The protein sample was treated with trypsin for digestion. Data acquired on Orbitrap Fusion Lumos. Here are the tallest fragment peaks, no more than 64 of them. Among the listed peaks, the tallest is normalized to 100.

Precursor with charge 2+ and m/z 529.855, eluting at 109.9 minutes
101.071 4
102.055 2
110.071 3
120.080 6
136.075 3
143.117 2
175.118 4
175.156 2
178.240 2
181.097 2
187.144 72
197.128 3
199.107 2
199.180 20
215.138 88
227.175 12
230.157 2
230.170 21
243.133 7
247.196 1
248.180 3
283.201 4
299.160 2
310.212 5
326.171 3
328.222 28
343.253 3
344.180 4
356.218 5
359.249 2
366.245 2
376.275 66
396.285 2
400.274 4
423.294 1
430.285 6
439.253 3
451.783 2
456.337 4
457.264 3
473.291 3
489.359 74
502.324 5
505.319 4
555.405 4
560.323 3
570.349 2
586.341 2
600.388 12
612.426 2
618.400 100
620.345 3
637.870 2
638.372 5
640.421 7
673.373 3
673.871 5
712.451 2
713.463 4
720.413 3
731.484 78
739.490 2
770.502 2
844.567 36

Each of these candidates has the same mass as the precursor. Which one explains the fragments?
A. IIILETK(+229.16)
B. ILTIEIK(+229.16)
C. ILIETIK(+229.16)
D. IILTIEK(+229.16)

Select B (ILTIEIK(+229.16)).

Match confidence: good
Peaks accounted for:
y1	376.275
y2	489.359
y3	618.400
y4	731.484
y4^2+	366.245
b2	227.175
b3	328.222
b5	570.349
y1-NH3	359.249
y3-H2O	600.388
b3-H2O	310.212
b4-H2O	423.294
a2	199.180
int LT-CO	187.144
int LT-H2O	197.128
int LT	215.138
int IE	243.133
int TIE-H2O	326.171
int TIE	344.180
int IEI	356.218
int LTIE	457.264
E immonium	102.055
intact tag	230.170